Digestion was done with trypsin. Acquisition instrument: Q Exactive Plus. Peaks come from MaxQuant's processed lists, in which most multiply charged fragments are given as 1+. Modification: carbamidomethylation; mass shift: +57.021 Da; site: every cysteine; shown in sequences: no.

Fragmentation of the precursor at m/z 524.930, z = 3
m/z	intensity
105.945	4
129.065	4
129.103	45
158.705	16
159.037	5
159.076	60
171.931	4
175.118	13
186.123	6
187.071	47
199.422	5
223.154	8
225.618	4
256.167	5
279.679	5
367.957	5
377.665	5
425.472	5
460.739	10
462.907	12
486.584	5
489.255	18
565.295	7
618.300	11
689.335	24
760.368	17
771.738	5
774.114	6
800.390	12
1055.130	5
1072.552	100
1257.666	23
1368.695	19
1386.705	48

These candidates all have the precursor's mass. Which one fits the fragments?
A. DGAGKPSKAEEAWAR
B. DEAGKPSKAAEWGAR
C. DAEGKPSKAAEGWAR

Answer: C (DAEGKPSKAAEGWAR). How many b and y ions does each candidate match? 1 for A, 7 for B and 9 for C.

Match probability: 0.99
Annotation: 175.118 y1 | 489.255 y4 | 618.300 y5 | 689.335 y6 | 760.368 y7 | 1072.552 y10 | 1257.666 y12 | 1386.705 y13 | 462.907 y13^3+ | 486.584 y14^3+ | 187.071 b2 | 1368.695 y13-18 | 159.076 a2 | 186.123 int GK